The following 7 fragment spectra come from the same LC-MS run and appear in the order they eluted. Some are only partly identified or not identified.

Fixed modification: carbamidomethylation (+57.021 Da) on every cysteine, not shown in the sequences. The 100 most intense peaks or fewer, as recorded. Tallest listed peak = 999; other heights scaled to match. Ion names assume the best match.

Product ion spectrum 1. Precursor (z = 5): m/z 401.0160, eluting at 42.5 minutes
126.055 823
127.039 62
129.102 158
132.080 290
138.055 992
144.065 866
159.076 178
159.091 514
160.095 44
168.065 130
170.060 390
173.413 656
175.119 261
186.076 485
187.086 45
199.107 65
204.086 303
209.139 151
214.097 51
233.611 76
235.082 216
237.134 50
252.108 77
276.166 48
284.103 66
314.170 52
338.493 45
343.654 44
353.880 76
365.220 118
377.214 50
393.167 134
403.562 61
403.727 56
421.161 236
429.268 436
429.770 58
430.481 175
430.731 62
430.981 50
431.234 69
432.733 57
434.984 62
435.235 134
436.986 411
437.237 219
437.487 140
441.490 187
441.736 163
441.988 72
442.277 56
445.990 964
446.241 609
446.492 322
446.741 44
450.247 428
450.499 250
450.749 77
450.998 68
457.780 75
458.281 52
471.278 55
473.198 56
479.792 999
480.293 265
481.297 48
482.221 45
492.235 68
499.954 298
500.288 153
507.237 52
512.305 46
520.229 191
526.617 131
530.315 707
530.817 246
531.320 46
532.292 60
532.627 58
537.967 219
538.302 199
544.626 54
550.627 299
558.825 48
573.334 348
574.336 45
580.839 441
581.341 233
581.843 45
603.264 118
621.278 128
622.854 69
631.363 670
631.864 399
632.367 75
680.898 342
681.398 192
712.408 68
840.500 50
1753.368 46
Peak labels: 175.119 y1, 276.166 y2, 377.214 y3, 573.334 y5, 365.220 y6++, 429.268 y7++, 479.792 y8++, 530.315 y9++, 353.880 y9+++, 580.839 y10++, 631.363 y11++, 680.898 y12++, 499.954 y13+++, 537.967 y14+++, 712.408 y6-NH3, 840.500 y7-NH3, 471.278 y8-NH3++, 622.854 y11-NH3++, 284.103 b2-NH3, 421.161 b3-NH3, 520.229 b4-NH3, 621.278 b5-NH3, 138.055 HexNAc fragment, 144.065 HexNAc fragment, 168.065 HexNAc-2H2O, 186.076 HexNAc-H2O, 204.086 HexNAc, 450.247 Y0++++, 209.139 internal-HV-CO, 237.134 internal-HV, 252.108 internal-NH, 159.091 imm W, 160.095 imm W 13C, 429.770 y7++ 13C, 450.499 Y0++++ 13C, 450.749 Y0++++ 13C2, 450.998 Y0++++ 13C3, 480.293 y8++ 13C, 500.288 y13+++ 13C, 530.817 y9++ 13C, 531.320 y9++ 13C2, 538.302 y14+++ 13C, 574.336 y5 13C, 581.341 y10++ 13C, 581.843 y10++ 13C2, 631.864 y11++ 13C, 632.367 y11++ 13C2, 681.398 y12++ 13C
Candidate: WNHVTTTTKRPVTTR plus O-linked sugar of composition HexNAc1 (+203.079 Da), site not determined (confidence 90%)
Precursor neutral mass: 2000.044 Da

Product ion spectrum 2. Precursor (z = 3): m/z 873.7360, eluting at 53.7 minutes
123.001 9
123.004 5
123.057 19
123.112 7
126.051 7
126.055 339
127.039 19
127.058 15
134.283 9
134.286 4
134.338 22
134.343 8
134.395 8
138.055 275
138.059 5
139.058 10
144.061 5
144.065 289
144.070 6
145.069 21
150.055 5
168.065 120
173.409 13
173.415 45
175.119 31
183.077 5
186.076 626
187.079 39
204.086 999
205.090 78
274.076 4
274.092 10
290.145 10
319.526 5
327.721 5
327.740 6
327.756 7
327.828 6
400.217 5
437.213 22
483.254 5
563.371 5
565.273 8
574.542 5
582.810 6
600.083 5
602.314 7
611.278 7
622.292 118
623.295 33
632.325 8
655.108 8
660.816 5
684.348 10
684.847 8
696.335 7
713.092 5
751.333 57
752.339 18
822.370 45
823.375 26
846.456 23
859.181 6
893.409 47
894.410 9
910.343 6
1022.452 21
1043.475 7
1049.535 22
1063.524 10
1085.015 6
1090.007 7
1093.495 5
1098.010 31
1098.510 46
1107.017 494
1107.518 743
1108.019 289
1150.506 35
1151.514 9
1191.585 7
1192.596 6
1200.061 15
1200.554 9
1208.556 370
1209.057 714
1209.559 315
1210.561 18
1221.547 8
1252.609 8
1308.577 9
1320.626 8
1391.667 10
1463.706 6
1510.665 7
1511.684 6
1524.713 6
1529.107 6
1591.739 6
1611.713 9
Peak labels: 175.119 y1, 290.145 y2, 437.213 y3, 622.292 y5, 751.333 y6, 822.370 y7, 893.409 y8, 1022.452 y9, 1150.506 y11, 138.055 HexNAc fragment, 144.065 HexNAc fragment, 168.065 HexNAc-2H2O, 186.076 HexNAc-H2O, 204.086 HexNAc, 1107.017 Y0++, 1208.556 Y1++, 139.058 HexNAc fragment 13C, 145.069 HexNAc fragment 13C, 187.079 HexNAc-H2O 13C, 205.090 HexNAc 13C, 623.295 y5 13C, 752.339 y6 13C, 823.375 y7 13C, 894.410 y8 13C, 1107.518 Y0++ 13C, 1108.019 Y0++ 13C2, 1151.514 y11 13C, 1209.057 Y1++ 13C, 1209.559 Y1++ 13C2
Candidate: KAEATTTTTSAGAEAAEGQFDR and O-linked sugar of composition HexNAc2 (+406.159 Da), position not fixed by the fragments (confidence 90%)
Precursor neutral mass: 2618.186 Da

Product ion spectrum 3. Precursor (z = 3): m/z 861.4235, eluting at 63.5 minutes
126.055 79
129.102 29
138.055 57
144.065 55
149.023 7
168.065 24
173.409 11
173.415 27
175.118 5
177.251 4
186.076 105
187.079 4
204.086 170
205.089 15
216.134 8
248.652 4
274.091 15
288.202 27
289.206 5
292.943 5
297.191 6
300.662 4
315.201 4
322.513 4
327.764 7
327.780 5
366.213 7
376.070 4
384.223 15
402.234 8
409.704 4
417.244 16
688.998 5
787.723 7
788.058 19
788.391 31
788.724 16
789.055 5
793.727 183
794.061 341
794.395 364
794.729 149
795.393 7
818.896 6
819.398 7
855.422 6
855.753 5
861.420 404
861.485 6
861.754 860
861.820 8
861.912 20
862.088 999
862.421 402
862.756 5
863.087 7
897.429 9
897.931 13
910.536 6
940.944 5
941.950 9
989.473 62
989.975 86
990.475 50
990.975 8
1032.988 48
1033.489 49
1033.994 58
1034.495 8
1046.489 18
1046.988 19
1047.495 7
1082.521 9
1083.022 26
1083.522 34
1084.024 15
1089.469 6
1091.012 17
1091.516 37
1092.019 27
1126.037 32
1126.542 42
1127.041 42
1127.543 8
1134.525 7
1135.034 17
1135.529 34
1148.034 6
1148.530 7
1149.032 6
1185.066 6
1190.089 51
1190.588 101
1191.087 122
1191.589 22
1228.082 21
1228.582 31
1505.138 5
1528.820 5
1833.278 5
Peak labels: 175.118 y1, 288.202 y2, 417.244 y3, 897.429 y15++, 940.944 y16++, 989.473 y17++, 1032.988 y18++, 688.998 y18+++, 1082.521 y19++, 1126.037 y20++, 216.134 b2, 315.201 b3, 402.234 b4, 1046.489 b19++, 297.191 b3-H2O, 384.223 b4-H2O, 138.055 HexNAc fragment, 144.065 HexNAc fragment, 168.065 HexNAc-2H2O, 186.076 HexNAc-H2O, 204.086 HexNAc, 793.727 Y0+++, 1190.089 Y0++, 861.420 parent+++, 187.079 HexNAc-H2O 13C, 205.089 HexNAc 13C, 289.206 y2 13C, 794.061 Y0+++ 13C, 794.395 Y0+++ 13C2, 794.729 Y0+++ 13C3, 861.754 parent+++ 13C, 862.088 parent+++ 13C2, 862.421 parent+++ 13C3, 897.931 y15++ 13C, 989.975 y17++ 13C, 990.475 y17++ 13C2, 990.975 y17++ 13C3, 1033.489 y18++ 13C, 1033.994 y18++ 13C2, 1034.495 y18++ 13C3, 1046.988 b19++ 13C, 1047.495 b19++ 13C2, 1126.542 y20++ 13C, 1127.041 y20++ 13C2, 1127.543 y20++ 13C3, 1190.588 Y0++ 13C, 1191.087 Y0++ 13C2, 1191.589 Y0++ 13C3
Candidate: KSVSPSASPVVCYQSNRDELR, carrying O-linked sugar of composition HexNAc1 (+203.079 Da) at an undetermined site (confidence 90%)
Precursor neutral mass: 2581.249 Da

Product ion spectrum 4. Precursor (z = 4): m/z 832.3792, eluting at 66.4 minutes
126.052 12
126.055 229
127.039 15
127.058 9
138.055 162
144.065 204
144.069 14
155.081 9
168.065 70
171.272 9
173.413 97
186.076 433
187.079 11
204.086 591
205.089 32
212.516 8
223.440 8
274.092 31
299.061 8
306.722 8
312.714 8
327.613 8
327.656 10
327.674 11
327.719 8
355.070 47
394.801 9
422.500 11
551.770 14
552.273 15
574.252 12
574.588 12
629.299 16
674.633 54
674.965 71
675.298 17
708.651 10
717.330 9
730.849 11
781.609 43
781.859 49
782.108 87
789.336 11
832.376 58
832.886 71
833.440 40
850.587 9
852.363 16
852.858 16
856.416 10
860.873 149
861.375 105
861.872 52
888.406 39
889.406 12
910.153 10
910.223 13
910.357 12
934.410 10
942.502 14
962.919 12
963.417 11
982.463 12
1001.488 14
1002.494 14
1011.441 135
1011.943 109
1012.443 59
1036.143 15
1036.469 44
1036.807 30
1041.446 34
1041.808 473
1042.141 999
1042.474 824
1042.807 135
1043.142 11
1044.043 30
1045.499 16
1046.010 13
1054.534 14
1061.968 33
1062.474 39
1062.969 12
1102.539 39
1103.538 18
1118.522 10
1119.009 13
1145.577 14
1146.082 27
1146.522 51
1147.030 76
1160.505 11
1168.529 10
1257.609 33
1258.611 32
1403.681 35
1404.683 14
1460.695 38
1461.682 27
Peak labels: none
Candidate: unknown
Precursor neutral mass: 3325.488 Da

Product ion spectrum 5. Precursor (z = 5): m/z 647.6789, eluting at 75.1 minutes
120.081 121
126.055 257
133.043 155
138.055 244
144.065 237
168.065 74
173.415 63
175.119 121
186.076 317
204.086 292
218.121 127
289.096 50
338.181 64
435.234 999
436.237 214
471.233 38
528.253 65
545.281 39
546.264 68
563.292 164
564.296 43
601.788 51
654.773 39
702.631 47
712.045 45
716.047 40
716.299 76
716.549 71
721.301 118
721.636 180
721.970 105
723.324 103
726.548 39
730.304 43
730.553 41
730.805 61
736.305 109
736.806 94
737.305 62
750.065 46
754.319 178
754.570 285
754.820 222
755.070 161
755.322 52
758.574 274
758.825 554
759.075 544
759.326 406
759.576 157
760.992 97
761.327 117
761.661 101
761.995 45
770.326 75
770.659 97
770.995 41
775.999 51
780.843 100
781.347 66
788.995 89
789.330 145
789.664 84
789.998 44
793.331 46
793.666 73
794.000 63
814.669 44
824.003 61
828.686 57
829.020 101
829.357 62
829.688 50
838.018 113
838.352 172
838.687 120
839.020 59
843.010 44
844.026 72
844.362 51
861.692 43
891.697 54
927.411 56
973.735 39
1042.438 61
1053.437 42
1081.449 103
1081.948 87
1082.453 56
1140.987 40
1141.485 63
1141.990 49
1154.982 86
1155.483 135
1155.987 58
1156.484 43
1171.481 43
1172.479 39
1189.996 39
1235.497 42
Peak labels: 175.119 y1, 338.181 y2, 435.234 y3, 218.121 y3++, 563.292 y4, 723.324 y5, 927.411 y7, 1042.438 y8, 1171.481 y9, 654.773 y10++, 736.305 y11++, 471.233 b9++, 528.253 b10++, 601.788 b11++, 780.843 b14++, 1081.449 b19++, 721.301 b19+++, 1154.982 b20++, 770.326 b20+++, 545.281 y4-H2O, 546.264 y4-NH3, 138.055 HexNAc fragment, 144.065 HexNAc fragment, 168.065 HexNAc-2H2O, 186.076 HexNAc-H2O, 204.086 HexNAc, 758.574 Y0++++, 289.096 internal-CQ, 120.081 imm F, 133.043 imm C(cam), 436.237 y3 13C, 564.296 y4 13C, 721.636 b19+++ 13C, 721.970 b19+++ 13C2, 736.806 y11++ 13C, 737.305 y11++ 13C2, 758.825 Y0++++ 13C, 759.075 Y0++++ 13C2, 759.326 Y0++++ 13C3, 770.659 b20+++ 13C, 770.995 b20+++ 13C2, 781.347 b14++ 13C, 1081.948 b19++ 13C, 1082.453 b19++ 13C2, 1155.483 b20++ 13C, 1155.987 b20++ 13C2, 1156.484 b20++ 13C3, 1172.479 y9 13C
Candidate: LGPTHSPNHNFQDDYHEDGFCQPYR and O-linked sugar of composition HexNAc1 (+203.079 Da), position not fixed by the fragments (confidence 90%)
Precursor neutral mass: 3233.358 Da

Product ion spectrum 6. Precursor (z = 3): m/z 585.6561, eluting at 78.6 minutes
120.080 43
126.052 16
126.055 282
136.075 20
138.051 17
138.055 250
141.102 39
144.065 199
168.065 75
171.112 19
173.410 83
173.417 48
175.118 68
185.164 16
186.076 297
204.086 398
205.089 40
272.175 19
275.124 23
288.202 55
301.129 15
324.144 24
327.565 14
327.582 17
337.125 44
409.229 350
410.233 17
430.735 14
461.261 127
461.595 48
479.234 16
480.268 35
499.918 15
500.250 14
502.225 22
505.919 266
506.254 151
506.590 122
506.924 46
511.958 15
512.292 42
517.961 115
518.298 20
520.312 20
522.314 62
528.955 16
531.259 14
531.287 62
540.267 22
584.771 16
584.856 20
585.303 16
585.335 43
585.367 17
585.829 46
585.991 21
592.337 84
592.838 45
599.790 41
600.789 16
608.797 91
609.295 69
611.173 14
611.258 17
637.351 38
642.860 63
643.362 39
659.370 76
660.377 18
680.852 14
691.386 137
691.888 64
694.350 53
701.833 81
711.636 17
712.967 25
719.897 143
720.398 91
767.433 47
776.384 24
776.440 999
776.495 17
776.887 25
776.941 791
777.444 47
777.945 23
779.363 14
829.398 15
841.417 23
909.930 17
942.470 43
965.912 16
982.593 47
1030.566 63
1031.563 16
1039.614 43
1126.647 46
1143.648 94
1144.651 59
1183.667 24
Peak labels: 175.118 y1, 409.229 y3, 522.314 y4, 659.370 y5, 982.593 y8, 1039.614 y9, 520.312 y9++, 1126.647 y10, 1183.667 y11, 592.337 y11++, 642.860 y12++, 691.386 y13++, 461.261 y13+++, 719.897 y14++, 480.268 y14+++, 171.112 b2, 1030.566 b11, 1143.648 b12, 138.055 HexNAc fragment, 144.065 HexNAc fragment, 168.065 HexNAc-2H2O, 186.076 HexNAc-H2O, 204.086 HexNAc, 517.961 Y0+++, 776.440 Y0++, 205.089 HexNAc 13C, 410.233 y3 13C, 461.595 y13+++ 13C, 518.298 Y0+++ 13C, 592.838 y11++ 13C, 643.362 y12++ 13C, 660.377 y5 13C, 691.888 y13++ 13C, 720.398 y14++ 13C, 776.941 Y0++ 13C, 777.444 Y0++ 13C2, 777.945 Y0++ 13C3, 1031.563 b11 13C, 1144.651 b12 13C
Candidate: IGPTGSGPLLHIPHR + O-linked sugar of composition HexNAc1 (+203.079 Da) (site open) (confidence 90%)
Precursor neutral mass: 1753.946 Da

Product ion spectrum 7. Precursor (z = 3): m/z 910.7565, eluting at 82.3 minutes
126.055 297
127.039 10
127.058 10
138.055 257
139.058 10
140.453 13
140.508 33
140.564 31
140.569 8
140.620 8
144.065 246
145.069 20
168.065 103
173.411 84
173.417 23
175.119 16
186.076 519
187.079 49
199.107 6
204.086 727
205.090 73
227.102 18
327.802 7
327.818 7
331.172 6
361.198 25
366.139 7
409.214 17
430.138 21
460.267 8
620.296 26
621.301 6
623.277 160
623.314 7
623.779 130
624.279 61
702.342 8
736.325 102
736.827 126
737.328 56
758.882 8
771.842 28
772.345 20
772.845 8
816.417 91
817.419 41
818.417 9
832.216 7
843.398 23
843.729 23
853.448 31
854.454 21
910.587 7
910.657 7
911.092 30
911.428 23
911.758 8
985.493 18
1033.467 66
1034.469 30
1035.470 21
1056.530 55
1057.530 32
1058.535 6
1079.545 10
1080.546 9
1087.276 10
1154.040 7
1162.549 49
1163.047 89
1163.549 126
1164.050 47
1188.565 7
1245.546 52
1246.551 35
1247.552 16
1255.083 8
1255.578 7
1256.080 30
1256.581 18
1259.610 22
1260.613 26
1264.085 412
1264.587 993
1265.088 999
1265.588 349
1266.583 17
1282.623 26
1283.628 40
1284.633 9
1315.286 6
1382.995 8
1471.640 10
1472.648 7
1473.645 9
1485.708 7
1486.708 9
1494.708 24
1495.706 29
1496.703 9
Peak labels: 175.119 y1, 361.198 y2, 620.296 y4, 816.417 y6, 1033.467 y8, 1245.546 y10, 623.277 y10++, 736.325 y12++, 771.842 y13++, 853.448 b9, 138.055 HexNAc fragment, 144.065 HexNAc fragment, 168.065 HexNAc-2H2O, 186.076 HexNAc-H2O, 204.086 HexNAc, 1162.549 Y0++, 1264.085 Y1++, 199.107 internal-PE-CO, 227.102 internal-PE, 430.138 internal-PDGC, 139.058 HexNAc fragment 13C, 145.069 HexNAc fragment 13C, 187.079 HexNAc-H2O 13C, 205.090 HexNAc 13C, 621.301 y4 13C, 623.779 y10++ 13C, 624.279 y10++ 13C2, 736.827 y12++ 13C, 737.328 y12++ 13C2, 772.345 y13++ 13C, 772.845 y13++ 13C2, 817.419 y6 13C, 818.417 y6 13C2, 854.454 b9 13C, 1034.469 y8 13C, 1035.470 y8 13C2, 1163.047 Y0++ 13C, 1163.549 Y0++ 13C2, 1164.050 Y0++ 13C3, 1246.551 y10 13C, 1247.552 y10 13C2, 1264.587 Y1++ 13C, 1265.088 Y1++ 13C2, 1265.588 Y1++ 13C3
Candidate: SSRPAPSVAPEPDGCPVCVWR and O-linked sugar of composition HexNAc2 (+406.159 Da), position not fixed by the fragments (confidence 90%)
Precursor neutral mass: 2729.248 Da

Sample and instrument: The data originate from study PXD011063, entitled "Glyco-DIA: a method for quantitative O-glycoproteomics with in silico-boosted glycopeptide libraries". The sample material stems from Homo sapiens. Method development for quantitative O-glycoproteomics using data-independent acquisition with a spectral library of core1 O-glycopeptides built from cell lines and human serum. Sample conditions: material: cells; extract: tryptic digest, VVA lectin enrichment (Tn glycopeptides). The digest was prepared with trypsin. MS2 spectra: HCD, acquired on Orbitrap Fusion.